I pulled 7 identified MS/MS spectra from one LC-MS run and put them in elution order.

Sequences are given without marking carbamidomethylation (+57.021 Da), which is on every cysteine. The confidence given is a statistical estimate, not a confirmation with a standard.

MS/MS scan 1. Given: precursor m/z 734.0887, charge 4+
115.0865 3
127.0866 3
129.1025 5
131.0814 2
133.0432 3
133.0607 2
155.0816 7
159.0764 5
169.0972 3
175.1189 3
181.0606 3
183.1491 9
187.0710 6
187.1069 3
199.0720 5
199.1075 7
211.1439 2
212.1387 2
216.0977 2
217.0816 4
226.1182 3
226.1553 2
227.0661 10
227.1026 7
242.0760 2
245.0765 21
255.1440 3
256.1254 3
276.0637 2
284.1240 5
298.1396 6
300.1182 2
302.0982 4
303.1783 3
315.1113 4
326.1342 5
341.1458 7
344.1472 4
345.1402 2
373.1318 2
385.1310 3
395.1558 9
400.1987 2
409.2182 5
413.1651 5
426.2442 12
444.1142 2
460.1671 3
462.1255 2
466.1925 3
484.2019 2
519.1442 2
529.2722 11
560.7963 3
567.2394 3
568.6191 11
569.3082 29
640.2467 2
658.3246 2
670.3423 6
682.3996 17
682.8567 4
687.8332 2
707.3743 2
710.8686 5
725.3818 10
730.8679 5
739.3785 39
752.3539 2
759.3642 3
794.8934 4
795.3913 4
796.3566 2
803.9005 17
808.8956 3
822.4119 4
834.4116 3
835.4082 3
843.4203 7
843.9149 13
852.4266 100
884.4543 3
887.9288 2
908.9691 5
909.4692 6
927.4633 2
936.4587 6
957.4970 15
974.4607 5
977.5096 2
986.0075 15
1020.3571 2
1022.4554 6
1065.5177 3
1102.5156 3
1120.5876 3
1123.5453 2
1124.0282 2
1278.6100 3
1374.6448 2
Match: EDVSAGEDCGPLPEGGPEPRSDGAKPGPR, 99%
Mods: only the fixed ones | Calculated monoisotopic mass: 2932.3257 Da
Marked peaks: GP-28 internal (127.0866); SA-28 internal (131.0814); Imm-C(cam) (133.0432); GP internal (155.0816); SA internal (159.0764); VS-18 internal (169.0972); y1 (175.1189); PL-28 internal (183.1491); GE internal (187.0710); VS internal (187.1069); PE-28 internal (199.1075); PL internal (211.1439); SAG internal (216.0977); a2 (217.0816); KP internal (226.1553); b2-18 (227.0661); PE internal (227.1026); b2 (245.0765); y2-17 (255.1440); DC internal (276.0637); PEG internal (284.1240); GED internal (302.0982); CGP internal (315.1113); b3-18 (326.1342); PEGG internal (341.1458); b3 (344.1472); SAGE internal (345.1402); y4-17 (409.2182); b4-18 (413.1651); y4 (426.2442); GEDC internal (462.1255); b5-18 (484.2019); y11-17^2 (560.7963); PEGGPE internal (567.2394); y17^3 (568.6191); y11^2 (569.3082); y7 (682.3996); y14^2 (710.8686); y15-17^2 (730.8679); y15^2 (739.3785); y16-18^2 (794.8934); y16-17^2 (795.3913); y16^2 (803.9005); y17-18^2 (843.4203); y17-17^2 (843.9149); y17^2 (852.4266); y9 (884.4543); y18^2 (908.9691); y18^2 isotope (909.4692); y19^2 (957.4970); y20^2 (986.0075); b10 (1020.3571); y11-17 (1120.5876)

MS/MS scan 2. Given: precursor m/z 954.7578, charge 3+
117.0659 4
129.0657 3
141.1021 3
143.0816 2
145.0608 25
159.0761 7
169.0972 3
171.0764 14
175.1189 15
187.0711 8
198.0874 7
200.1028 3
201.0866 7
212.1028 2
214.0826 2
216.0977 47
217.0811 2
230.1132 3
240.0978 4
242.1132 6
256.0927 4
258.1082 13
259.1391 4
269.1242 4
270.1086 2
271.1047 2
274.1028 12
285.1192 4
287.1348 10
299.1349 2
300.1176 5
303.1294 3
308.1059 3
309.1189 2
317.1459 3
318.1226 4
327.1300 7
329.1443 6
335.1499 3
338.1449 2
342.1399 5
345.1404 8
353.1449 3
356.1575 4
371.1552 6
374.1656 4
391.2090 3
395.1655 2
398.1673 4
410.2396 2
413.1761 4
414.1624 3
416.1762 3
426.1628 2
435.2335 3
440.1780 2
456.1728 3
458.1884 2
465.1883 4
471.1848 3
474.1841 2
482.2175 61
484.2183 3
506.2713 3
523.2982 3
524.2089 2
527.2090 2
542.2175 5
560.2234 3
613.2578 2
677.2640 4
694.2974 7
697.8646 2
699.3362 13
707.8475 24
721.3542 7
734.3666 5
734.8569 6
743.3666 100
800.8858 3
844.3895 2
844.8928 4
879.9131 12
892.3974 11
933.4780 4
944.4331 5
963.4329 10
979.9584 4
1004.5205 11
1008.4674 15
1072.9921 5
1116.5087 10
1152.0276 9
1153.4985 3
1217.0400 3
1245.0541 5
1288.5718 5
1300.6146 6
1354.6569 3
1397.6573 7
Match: SGAASGEASEGAEASDAPPTRAPTPDFCR, 99%
Mods: only the fixed ones | Calculated monoisotopic mass: 2861.2522 Da
Marked peaks: a2 (117.0659); GA internal (129.0657); AP-28 internal (141.1021); AA internal (143.0816); b2 (145.0608); AS internal (159.0761); AP internal (169.0972); y1 (175.1189); GE internal (187.0711); b3-18 (198.0874); GAA internal (200.1028); EA internal (201.0866); AAS-18 internal (212.1028); b3 (216.0977); SE internal (217.0811); AAS internal (230.1132); GEA-18 internal (240.0978); SGE-18 internal (256.0927); GEA internal (258.1082); a4 (259.1391); b4-18 (269.1242); SGE internal (274.1028); b4 (287.1348); FC internal (308.1059); y2-17 (318.1226); GAEA internal (329.1443); y2 (335.1499); ASGE internal (345.1404); b5-18 (356.1575); SDAP internal (371.1552); b5 (374.1656); b6-18 (413.1761); y3-17 (465.1883); y3 (482.2175); PPTRA internal (523.2982); b7-18 (542.2175); b7 (560.2234); b8-18 (613.2578); y5-17 (677.2640); y5 (694.2974); y12-17^2 (699.3362); y12^2 (707.8475); y13-18^2 (734.3666); y13-17^2 (734.8569); y13^2 (743.3666); y14^2 (800.8858); y15^2 (844.3895); y15^2 isotope (844.8928); y16^2 (879.9131); y7 (892.3974); y17^2 (944.4331); y8 (963.4329); y18^2 (979.9584); y19^2 (1008.4674); y20^2 (1072.9921); y21^2 (1116.5087); y22^2 (1152.0276); y24^2 (1245.0541); y25^2 (1288.5718); y11-17 (1300.6146); y12-17 (1397.6573)

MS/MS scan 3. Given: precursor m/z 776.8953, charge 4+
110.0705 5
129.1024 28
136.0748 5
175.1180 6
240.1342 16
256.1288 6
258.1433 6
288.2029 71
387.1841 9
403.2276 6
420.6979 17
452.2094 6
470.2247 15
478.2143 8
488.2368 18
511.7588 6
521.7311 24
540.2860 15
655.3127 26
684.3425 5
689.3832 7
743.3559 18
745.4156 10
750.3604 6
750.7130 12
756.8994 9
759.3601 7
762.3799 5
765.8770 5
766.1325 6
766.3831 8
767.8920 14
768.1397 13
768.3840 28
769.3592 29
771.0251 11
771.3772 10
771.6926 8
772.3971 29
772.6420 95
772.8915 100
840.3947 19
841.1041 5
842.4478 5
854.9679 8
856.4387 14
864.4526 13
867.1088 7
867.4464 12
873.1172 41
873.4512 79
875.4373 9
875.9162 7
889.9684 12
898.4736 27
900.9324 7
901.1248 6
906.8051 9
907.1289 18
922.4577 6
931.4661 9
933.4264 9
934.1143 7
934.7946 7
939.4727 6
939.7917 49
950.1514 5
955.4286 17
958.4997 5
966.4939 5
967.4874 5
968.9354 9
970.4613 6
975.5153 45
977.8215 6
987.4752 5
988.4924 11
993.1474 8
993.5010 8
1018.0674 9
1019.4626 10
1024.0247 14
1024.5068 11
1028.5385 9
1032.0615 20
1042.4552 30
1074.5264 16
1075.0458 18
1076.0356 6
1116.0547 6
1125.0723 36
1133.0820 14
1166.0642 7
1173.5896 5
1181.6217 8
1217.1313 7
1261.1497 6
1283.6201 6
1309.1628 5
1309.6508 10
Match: KEETPSAITTANIRPVSPGISDANDHDLR, 99%
Mods: none | Calculated monoisotopic mass: 3103.5534 Da
Marked peaks: Imm-H (110.0705); y1 (175.1180); b2-18 (240.1342); PSA internal (256.1288); b2 (258.1433); y2 (288.2029); b3 (387.1841); y3 (403.2276); y7^2 (420.6979); b4-18 (470.2247); y8^2 (478.2143); b4 (488.2368); y9^2 (521.7311); y4 (540.2860); y5 (655.3127); b7 (743.3559); b14^2 (756.8994); y6 (769.3592); precursor-18^4 (772.3971); precursor-17^4 (772.6420); precursor-17^4 isotope (772.8915); y7 (840.3947); b16^2 (854.9679); b8 (856.4387); y25^3 (873.1172); y25^3 isotope (873.4512); b17-17^2 (889.9684); b17^2 (898.4736); y26^3 (906.8051); y17-18^2 (922.4577); y17^2 (931.4661); b9-18 (939.4727); b27^3 (939.7917); y8 (955.4286); b19-18^2 (966.4939); b19^2 (975.5153); y18^2 (988.4924); y19^2 (1024.0247); b20^2 (1032.0615); y9 (1042.4552); y20^2 (1074.5264); y21-18^2 (1116.0547); y21^2 (1125.0723); b22^2 (1133.0820); y22^2 (1181.6217); y23^2 (1217.1313); y25^2 (1309.1628)

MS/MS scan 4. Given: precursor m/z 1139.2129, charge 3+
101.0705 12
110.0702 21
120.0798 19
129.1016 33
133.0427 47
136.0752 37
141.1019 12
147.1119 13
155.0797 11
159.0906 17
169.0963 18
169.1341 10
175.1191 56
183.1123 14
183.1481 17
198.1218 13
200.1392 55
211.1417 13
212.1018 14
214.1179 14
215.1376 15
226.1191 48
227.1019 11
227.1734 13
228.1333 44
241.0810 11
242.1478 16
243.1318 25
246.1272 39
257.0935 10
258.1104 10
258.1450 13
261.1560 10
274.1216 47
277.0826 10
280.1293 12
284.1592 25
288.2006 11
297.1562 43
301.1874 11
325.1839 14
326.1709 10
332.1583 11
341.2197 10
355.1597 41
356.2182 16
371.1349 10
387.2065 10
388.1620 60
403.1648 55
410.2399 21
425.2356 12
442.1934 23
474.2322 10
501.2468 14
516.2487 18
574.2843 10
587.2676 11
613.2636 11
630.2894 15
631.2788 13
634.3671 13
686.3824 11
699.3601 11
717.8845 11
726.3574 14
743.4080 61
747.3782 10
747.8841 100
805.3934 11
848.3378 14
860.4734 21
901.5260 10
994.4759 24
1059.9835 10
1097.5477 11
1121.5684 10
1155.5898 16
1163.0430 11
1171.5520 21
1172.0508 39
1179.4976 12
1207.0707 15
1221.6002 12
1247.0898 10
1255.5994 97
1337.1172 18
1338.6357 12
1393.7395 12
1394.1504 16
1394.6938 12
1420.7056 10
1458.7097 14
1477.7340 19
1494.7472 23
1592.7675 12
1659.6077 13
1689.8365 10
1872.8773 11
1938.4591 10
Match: NLCLELYPAPQESYGADGTLCWSRFAQIR, 99%
Mods: only the fixed ones | Calculated monoisotopic mass: 3414.6125 Da
Marked peaks: Imm-Q (101.0705); Imm-F (120.0798); Imm-C(cam) (133.0427); Imm-Y (136.0752); Imm-W (159.0906); y1 (175.1191); a2 (200.1392); b2 (228.1333); y2 (288.2006); APQ internal (297.1562); YPA internal (332.1583); PQE internal (355.1597); LEL internal (356.2182); b3-17 (371.1349); LCL internal (387.2065); b3 (388.1620); CLE internal (403.1648); PQES internal (442.1934); b4 (501.2468); LCLE internal (516.2487); b5-17 (613.2636); b5 (630.2894); y5 (634.3671); b6-17 (726.3574); y12^2 (747.8841); y13^2 (805.3934); y7-17 (860.4734); y17^2 (994.4759); y20-17^2 (1163.0430); y20^2 (1171.5520); y20^2 isotope (1172.0508); y21^2 (1207.0707); y22-17^2 (1247.0898); y22^2 (1255.5994); y23^2 (1337.1172); y11-17 (1420.7056); y12-17 (1477.7340); y12 (1494.7472); y13-17 (1592.7675)

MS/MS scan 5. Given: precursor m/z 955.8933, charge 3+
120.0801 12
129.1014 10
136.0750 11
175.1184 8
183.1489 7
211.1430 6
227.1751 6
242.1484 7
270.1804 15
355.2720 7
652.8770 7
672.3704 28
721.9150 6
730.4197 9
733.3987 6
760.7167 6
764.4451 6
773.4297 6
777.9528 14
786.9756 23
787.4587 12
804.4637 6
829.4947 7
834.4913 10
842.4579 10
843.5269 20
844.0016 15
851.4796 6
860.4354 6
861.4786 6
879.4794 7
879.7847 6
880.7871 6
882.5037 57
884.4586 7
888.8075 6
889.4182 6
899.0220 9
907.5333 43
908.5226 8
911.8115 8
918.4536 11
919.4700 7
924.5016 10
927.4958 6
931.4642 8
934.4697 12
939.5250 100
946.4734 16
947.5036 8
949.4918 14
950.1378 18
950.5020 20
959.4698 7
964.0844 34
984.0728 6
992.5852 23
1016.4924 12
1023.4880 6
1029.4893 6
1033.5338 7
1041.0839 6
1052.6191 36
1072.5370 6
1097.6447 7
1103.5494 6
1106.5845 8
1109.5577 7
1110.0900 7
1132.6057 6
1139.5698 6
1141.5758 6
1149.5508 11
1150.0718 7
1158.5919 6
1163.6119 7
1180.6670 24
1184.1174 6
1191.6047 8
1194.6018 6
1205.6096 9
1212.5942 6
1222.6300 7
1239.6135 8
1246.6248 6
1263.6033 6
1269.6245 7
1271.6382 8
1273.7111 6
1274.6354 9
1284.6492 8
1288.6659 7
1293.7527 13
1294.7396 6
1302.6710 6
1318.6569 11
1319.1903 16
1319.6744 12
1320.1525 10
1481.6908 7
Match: VGIIGGGHLGKQLAGTLLQLGPIPAESLR, 90%
Mods: none | Calculated monoisotopic mass: 2864.6600 Da
Marked peaks: a2 (129.1014); y1 (175.1184); PI-28 internal (183.1489); PI internal (211.1430); II internal (227.1751); QL internal (242.1484); b3 (270.1804); y6 (672.3704); b16-17^2 (721.9150); b16^2 (730.4197); b17-18^2 (777.9528); b9 (804.4637); b18-18^2 (834.4913); y8 (882.5037); b19-17^2 (899.0220); b19^2 (907.5333); y9 (939.5250); b20^2 (964.0844); b21-17^2 (984.0728); b21^2 (992.5852); y10 (1052.6191); b23^2 (1097.6447); y11 (1180.6670); y12 (1293.7527)

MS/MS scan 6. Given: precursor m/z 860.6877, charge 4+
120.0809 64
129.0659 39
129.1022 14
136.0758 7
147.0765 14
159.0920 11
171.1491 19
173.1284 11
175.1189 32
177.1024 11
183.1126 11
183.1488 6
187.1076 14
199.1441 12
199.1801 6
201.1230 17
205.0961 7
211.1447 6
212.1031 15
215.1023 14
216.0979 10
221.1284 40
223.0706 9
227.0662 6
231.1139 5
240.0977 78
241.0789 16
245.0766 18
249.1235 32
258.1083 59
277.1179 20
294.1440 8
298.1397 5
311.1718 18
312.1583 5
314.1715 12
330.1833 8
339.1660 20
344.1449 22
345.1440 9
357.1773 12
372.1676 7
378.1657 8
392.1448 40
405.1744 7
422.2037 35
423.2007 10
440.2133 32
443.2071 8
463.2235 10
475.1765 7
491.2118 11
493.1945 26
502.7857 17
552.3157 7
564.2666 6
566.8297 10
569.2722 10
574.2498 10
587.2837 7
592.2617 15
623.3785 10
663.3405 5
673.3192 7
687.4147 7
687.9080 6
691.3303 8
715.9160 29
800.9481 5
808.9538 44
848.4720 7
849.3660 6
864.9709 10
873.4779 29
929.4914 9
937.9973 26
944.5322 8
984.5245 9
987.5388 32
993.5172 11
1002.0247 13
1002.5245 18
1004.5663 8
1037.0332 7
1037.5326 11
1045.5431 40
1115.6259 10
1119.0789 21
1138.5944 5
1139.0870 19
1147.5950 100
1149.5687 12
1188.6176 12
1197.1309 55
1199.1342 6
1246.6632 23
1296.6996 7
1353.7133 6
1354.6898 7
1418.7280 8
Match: EQVTFEDVVVGFSQEEWGQLKPAQRTLYR, 99%
Mods: none | Calculated monoisotopic mass: 3438.7208 Da
Marked peaks: Imm-F (120.0809); Imm-Y (136.0758); Imm-W (159.0920); VV-28 internal (171.1491); VT-28 internal (173.1284); y1 (175.1189); GF-28 internal (177.1024); VT-18 internal (183.1126); DV-28 internal (187.1076); VV internal (199.1441); VT internal (201.1230); GF internal (205.0961); DV internal (215.1023); SQ internal (216.0979); TF-28 internal (221.1284); ED-18 internal (227.0662); TF-18 internal (231.1139); b2-18 (240.0977); b2-17 (241.0789); ED internal (245.0766); TF internal (249.1235); b2 (258.1083); FE internal (277.1179); DVV internal (314.1715); b3-18 (339.1660); EDV internal (344.1449); SQE internal (345.1440); b3 (357.1773); WGQ internal (372.1676); TFE internal (378.1657); FED internal (392.1448); b4-18 (440.2133); FEDV internal (491.2118); TFED internal (493.1945); y8^2 (502.7857); y4 (552.3157); y9^2 (566.8297); b5-18 (587.2837); y10^2 (623.3785); y11^2 (687.4147); y12^2 (715.9160); y13^2 (808.9538); b7 (849.3660); y14-17^2 (864.9709); y14^2 (873.4779); y15-17^2 (929.4914); y15^2 (937.9973); y8-17 (987.5388); y16-17^2 (993.5172); y16^2 (1002.0247); y16^2 isotope (1002.5245); y8 (1004.5663); y17-17^2 (1037.0332); y17-17^2 isotope (1037.5326); y17^2 (1045.5431); y9-17 (1115.6259); y18^2 (1119.0789); y19-18^2 (1138.5944); y19-17^2 (1139.0870); y19^2 (1147.5950); y20-17^2 (1188.6176); y20^2 (1197.1309); y21^2 (1246.6632); y23^2 (1353.7133)

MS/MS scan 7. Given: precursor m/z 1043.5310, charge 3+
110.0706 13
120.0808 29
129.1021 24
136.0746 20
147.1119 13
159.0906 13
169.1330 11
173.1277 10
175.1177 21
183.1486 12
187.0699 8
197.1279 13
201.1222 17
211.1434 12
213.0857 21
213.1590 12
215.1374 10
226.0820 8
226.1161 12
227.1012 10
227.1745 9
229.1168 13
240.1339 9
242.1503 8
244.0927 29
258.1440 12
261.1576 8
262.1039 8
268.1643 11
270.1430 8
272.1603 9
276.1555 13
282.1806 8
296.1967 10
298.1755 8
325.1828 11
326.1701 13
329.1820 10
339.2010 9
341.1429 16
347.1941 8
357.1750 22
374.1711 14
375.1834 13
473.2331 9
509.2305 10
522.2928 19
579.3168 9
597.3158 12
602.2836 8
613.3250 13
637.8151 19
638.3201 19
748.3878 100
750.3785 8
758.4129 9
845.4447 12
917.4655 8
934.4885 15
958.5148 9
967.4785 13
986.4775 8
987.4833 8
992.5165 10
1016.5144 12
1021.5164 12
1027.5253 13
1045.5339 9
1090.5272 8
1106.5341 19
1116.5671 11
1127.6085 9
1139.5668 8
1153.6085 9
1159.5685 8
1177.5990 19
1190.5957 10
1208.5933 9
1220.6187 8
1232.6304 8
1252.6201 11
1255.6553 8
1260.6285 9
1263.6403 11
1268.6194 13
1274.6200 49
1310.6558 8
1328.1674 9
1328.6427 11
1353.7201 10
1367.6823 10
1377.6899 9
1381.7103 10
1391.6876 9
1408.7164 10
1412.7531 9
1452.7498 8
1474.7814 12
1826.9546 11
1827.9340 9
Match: SSSIVEFFSLVTRSSNIPAGDSVPEFVEK, 99%
Mods: none | Calculated monoisotopic mass: 3127.5714 Da
Marked peaks: Imm-F (120.0808); y1-18 (129.1021); y1 (147.1119); PAG internal (226.1161); b3-18 (244.0927); y2-18 (258.1440); b3 (262.1039); y2 (276.1555); IPA internal (282.1806); y5^2 (326.1701); IPAG internal (339.2010); PAGD internal (341.1429); a4 (347.1941); b4-18 (357.1750); PEF internal (374.1711); b4 (375.1834); y4 (522.2928); PEFVE internal (602.2836); y12^2 (637.8151); y12^2 isotope (638.3201); y6 (748.3878); b7 (750.3785); y8-17 (917.4655); y8 (934.4885); y19^2 (1016.5144); y10 (1106.5341); y21^2 (1116.5671); y11-18 (1159.5685); y23^2 (1263.6403); y12 (1274.6200); y24^2 (1328.1674); b26^2 (1377.6899)

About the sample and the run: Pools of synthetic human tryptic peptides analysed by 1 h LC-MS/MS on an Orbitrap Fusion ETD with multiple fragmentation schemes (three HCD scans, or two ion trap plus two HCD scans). Fragmentation by HCD. Material: synthetic peptides.